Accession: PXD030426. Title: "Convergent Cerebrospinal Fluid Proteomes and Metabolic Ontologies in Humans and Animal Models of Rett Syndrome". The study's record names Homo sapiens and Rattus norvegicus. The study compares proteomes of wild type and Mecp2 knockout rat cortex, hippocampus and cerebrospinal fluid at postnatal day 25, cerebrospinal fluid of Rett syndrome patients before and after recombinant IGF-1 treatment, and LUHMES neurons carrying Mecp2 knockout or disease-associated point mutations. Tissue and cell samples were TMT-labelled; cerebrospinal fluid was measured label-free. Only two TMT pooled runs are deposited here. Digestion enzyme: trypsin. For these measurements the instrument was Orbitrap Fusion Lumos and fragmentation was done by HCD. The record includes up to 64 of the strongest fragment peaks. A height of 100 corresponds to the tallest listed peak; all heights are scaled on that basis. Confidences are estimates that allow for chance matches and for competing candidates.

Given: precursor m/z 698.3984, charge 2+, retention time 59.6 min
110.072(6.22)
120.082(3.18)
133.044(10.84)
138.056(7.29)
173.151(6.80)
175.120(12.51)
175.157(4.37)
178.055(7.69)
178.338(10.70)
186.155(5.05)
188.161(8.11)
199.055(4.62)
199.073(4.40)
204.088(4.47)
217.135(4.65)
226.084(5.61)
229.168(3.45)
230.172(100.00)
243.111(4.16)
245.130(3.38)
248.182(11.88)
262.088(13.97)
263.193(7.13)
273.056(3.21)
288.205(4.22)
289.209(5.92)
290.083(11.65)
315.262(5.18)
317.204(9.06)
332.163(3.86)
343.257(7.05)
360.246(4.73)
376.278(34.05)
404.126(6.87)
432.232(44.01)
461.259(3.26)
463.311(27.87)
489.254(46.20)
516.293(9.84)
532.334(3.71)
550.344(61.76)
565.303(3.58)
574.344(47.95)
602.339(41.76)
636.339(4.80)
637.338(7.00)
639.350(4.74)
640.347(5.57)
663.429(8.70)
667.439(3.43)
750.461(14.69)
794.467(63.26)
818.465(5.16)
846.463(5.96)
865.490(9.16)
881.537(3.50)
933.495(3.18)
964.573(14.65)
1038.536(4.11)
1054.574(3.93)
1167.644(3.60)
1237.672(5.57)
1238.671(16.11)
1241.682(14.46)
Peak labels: 120.082 [imm(F)], 217.135 [internal PF-CO], 230.172 [whole tag], 245.130 [internal PF], 289.209 [a(1)], 317.204 [b(1)], 332.163 [internal PFS], 376.278 [y(1)], 432.232 [b(2)], 461.259 [a(3)], 463.311 [y(2)], 489.254 [b(3)], 532.334 [y(3)-H2O], 550.344 [y(3)], 574.344 [a(4)], 602.339 [b(4)], 794.467 [y(5)], 818.465 [a(6)], 846.463 [b(6)], 933.495 [b(7)], 964.573 [y(7)]
Best hit: (+229.16)-SDGLPFSSK(+229.16)
Confidence in the match: very strong, 99%
Modifications: a TMT 6/10/11-plex tag on the N-terminus and a TMT 6/10/11-plex tag on K9 | Elemental formula: C57[13C]8H104N12[15N]2O19 | Mass error: +0.8 ppm | Intensity explained: 64% | Bond coverage: 7 of 8 | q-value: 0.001 | Protein match: Contactin-3 (CNTN3, Q9P232) | Location: 264-272 | Order not fixed by the main ion series: P5-F6